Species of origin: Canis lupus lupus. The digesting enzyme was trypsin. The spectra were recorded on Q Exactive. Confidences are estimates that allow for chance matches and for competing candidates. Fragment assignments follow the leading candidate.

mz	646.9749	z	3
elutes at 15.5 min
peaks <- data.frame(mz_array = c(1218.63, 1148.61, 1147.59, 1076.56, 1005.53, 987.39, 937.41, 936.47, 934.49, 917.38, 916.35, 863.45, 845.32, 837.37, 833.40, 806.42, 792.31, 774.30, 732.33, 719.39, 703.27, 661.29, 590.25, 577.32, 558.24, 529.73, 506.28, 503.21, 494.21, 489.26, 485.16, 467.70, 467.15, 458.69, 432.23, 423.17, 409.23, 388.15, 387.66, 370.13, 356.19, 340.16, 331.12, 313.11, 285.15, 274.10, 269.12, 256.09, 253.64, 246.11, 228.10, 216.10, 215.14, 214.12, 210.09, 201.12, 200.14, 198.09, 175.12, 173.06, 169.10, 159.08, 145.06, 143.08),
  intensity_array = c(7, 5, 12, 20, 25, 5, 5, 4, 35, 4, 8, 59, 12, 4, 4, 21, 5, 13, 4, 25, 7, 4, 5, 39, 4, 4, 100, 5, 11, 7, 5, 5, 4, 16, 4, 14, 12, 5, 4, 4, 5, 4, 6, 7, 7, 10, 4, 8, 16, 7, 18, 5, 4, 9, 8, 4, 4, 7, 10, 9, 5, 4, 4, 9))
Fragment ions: 506.28 [y4], 863.45 [y9], 577.32 [y5], 719.39 [y7], 806.42 [y8], 1076.56 [y12], 253.64 [y4++], 774.30 [b9-H2O], 1147.59 [y13], 409.23 [y3], 175.12 [y1], 274.10 [b3], 214.12 [int. AAA], 173.06 [b2], 143.08 [int. AA], 256.09 [b3-H2O], 313.11 [b4-H2O], 489.26 [y4-NH3], 1218.63 [y14], 246.11 [a3], 703.27 [b8-H2O], 198.09 [int. GTG-H2O], 285.15 [int. AAAA], 331.12 [b4], 169.10 [int. AP], 792.31 [b9], 216.10 [int. GTG], 485.16 [b6-H2O], 145.06 [a2], 159.08 [int. GT], 370.13 [b5-H2O], 432.23 [y9++], 833.40 [y19++]
First choice: DGTGGDFAAAAAAGSAAAPPHR
ID confidence: firm, 99%
Monoisotopic mass: 1937.8980 Da
Error: +2.5 ppm
Matched intensity: 66%
Bonds covered: 13 of 21
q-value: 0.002
Protein: Lectin, mannose binding 1 (LMAN1, A0A8C0MS49)
Species: Canis lupus
Specificity: one end was not made by the enzyme